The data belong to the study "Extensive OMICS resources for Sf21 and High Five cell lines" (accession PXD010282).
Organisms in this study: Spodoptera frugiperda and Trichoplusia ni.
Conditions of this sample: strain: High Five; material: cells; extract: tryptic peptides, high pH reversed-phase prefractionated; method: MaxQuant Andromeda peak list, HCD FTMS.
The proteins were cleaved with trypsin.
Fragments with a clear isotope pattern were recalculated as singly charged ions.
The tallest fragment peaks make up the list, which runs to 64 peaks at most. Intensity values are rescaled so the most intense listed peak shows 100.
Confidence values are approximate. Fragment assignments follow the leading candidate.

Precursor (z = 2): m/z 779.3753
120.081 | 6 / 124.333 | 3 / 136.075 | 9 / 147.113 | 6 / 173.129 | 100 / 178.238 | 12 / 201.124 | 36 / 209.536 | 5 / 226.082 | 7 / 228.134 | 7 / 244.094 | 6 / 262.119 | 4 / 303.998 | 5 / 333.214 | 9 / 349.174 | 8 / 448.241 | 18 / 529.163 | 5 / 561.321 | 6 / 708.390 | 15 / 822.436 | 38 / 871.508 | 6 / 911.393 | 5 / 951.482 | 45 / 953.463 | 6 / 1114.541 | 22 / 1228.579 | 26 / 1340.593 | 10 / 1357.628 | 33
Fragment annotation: {"imm. F": 120.081, "imm. Y": 136.075, "y1": 147.113, "a2": 173.129, "b2": 201.124, "internal-EN-H2O": 226.082, "internal-EN": 244.094, "internal-NF": 262.119, "y3": 333.214, "y4": 448.241, "y5": 561.321, "y6": 708.390, "y7": 822.436, "y8": 951.482, "y9": 1114.541, "y10": 1228.579, "y11-NH3": 1340.593, "y11": 1357.628}
Ranking:
- SIENYENFLN[Deamidated]SVK (99%)
Monoisotopic mass: 1556.7359 Da
Error: +0.1 ppm
Backbone bonds with an ion: 10 of 12
From protein: KIF-binding protein (LOC113497275, A0A7E5VW94)
Position in protein: 488-500
Species: Trichoplusia ni
Residues whose order the peaks leave open: S1-I2, S11-V12